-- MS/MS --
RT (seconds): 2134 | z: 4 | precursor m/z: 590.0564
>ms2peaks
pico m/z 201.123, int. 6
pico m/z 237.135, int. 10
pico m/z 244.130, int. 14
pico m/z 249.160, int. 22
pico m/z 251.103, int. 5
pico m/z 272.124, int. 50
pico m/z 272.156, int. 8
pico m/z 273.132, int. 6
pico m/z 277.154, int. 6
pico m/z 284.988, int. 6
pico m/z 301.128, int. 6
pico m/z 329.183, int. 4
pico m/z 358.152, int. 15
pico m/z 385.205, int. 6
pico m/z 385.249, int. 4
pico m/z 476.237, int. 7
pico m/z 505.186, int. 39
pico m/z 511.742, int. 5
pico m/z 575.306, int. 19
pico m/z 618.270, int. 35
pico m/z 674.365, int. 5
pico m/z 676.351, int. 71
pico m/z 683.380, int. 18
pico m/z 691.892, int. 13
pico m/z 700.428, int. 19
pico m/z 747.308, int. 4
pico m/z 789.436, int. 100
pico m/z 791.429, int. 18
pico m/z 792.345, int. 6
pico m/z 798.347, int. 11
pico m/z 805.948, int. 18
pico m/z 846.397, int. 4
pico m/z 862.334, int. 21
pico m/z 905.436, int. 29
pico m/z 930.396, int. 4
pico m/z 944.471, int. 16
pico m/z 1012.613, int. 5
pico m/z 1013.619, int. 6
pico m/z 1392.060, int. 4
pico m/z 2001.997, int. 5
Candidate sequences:
1. HYGM[+15.9949]LEDIQQNPSKPTNLKK, 60%
2. HYGM[+15.9949]LEDIQQNPSKPTNIKK, 30%
These differ only by I and L, which have the same mass.
Assigned peaks (first sequence):
700.43: y(6)
1012.61: y(9)
691.89: y(12)(2+)
805.95: y(14)(2+)
301.13: b(2)
358.15: b(3)
505.19: b(4)
618.27: b(5)
747.31: b(6)
862.33: b(7)
683.38: y(12)-NH3(2+)
273.13: a(2)
329.18: int TNL
1013.62: y(9) M+1

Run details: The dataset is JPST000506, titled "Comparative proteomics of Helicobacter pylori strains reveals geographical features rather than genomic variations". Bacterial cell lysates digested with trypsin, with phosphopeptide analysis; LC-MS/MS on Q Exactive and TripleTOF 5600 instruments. Proteins were digested with trypsin.